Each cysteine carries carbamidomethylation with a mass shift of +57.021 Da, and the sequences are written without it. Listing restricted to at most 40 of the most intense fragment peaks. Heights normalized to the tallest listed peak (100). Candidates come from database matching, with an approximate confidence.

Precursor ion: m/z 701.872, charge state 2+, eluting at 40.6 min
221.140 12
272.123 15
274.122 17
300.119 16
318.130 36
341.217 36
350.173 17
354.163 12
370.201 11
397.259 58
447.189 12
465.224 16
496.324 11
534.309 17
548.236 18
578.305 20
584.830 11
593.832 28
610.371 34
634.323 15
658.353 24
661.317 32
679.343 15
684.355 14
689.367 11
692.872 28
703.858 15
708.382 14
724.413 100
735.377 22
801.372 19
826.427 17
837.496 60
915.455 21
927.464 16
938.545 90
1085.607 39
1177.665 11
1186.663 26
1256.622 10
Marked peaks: y6 (724.413) | y8 (938.545) | y7 (837.496) | y3 (397.259) | y9 (1085.607) | b3 (318.130) | y5 (610.371) | b6-H2O (661.317) | p-H2O++ (692.872) | y10++ (593.832) | y10 (1186.663) | y11++ (658.353) | b5-H2O (548.236) | y9-H2O++ (534.309) | internal TFT (350.173) | internal NNVH (465.224) | b3-H2O (300.119) | b6 (679.343) | b4-H2O (447.189) | y4 (496.324) | y10-H2O++ (584.830) | b11 (1256.622)
Candidate: SETFTINNVHLK (prob. 0.99)
Modifications: none | Cleavages seen: 10 of 11 | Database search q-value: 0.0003 | Order not fixed by the main ion series: H10-L11

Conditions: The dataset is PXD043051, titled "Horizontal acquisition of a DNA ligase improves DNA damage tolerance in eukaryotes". The biological material was derived from Adineta vaga. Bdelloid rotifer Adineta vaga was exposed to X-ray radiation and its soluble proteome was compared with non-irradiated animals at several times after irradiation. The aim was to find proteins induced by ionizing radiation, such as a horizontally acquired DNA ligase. The sample: material: whole animal soluble protein extract. For digestion, trypsin was used. Run on timsTOF Pro.